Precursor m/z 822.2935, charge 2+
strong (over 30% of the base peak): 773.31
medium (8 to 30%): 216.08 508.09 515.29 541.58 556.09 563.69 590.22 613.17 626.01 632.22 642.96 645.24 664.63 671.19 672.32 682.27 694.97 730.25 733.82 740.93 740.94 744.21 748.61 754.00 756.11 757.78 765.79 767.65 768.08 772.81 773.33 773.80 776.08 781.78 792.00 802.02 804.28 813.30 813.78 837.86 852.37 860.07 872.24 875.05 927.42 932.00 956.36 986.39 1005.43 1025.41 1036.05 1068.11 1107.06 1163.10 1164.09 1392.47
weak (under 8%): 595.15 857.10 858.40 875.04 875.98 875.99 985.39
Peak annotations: 956.36 [y9]; 1392.47 [y13]; 858.40 [y9-H3PO4]; 1025.41 [y10-H3PO4]; 590.22 [b6-H3PO4]; 671.19 [b6-NH3]; 773.31 [p-H3PO4 2+]; 813.78 [p-NH3 2+]
Ranking: {"NHGPDS[Phospho]GIGS[Phospho]DNGEK": "tentative, 60%"}

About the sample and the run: The biological source of the sample is Homo sapiens. Conditions of this sample: strain: HEK293T; material: cell lysate; extract: TiO2 phosphopeptide enrichment. Proteins were digested with trypsin.